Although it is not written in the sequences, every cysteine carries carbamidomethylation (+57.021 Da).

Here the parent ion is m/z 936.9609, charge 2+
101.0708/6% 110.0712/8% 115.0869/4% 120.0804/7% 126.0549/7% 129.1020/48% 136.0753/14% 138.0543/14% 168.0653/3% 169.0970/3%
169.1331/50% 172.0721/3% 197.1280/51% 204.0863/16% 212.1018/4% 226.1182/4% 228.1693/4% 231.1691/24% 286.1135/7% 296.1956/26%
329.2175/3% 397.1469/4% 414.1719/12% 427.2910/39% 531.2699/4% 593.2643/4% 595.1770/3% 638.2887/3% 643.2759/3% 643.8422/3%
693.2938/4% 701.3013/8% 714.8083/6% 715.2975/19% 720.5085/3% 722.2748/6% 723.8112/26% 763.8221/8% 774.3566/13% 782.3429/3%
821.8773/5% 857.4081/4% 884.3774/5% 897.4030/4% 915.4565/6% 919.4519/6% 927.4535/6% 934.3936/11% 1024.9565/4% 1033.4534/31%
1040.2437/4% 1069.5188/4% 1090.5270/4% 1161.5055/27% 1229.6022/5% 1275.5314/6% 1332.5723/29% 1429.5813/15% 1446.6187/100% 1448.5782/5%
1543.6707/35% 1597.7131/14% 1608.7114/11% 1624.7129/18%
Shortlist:
- KVTSDNECVQNGNPVVL - 99%
Modified residues: only the fixed ones
Elemental formula: C77H129N23O29S
Theoretical neutral mass: 1871.9047 Da
Error: +1.3 ppm
Cleavages seen: 12 of 16
Organism: Mus musculus
Precursor neutral mass: 1871.907 Da
Fragment annotation: y2 at 231.1691 | y4 at 427.2910 | b2 at 228.1693 | b3 at 329.2175 | b5 at 531.2699 | b7 at 774.3566 | b8 at 934.3936 | b9 at 1033.4534 | b10 at 1161.5055 | b11 at 1275.5314 | b11 2+ at 638.2887 | b12 at 1332.5723 | b13 at 1446.6187 | b13 2+ at 723.8112 | b14 at 1543.6707 | b15 2+ at 821.8773 | b13-NH3 at 1429.5813 | b13-H2O 2+ at 714.8083 | b13-NH3 2+ at 715.2975 | b14-NH3 2+ at 763.8221 | b15-H2O at 1624.7129 | PV-CO internal at 169.1331 | NG internal at 172.0721 | PV internal at 197.1280 | NP internal at 212.1018 | NGN internal at 286.1135 | PVV internal at 296.1956 | QNGN internal at 414.1719 | imm. Q at 101.0708

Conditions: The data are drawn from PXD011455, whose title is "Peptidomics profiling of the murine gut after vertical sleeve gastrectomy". Species sampled: Mus musculus. Recorded for this sample: extract: 80% acetonitrile supernatant, HLB solid phase extraction, reduced and alkylated peptides. Enzyme field: none; sample not digested. Instrument of acquisition: Q Exactive.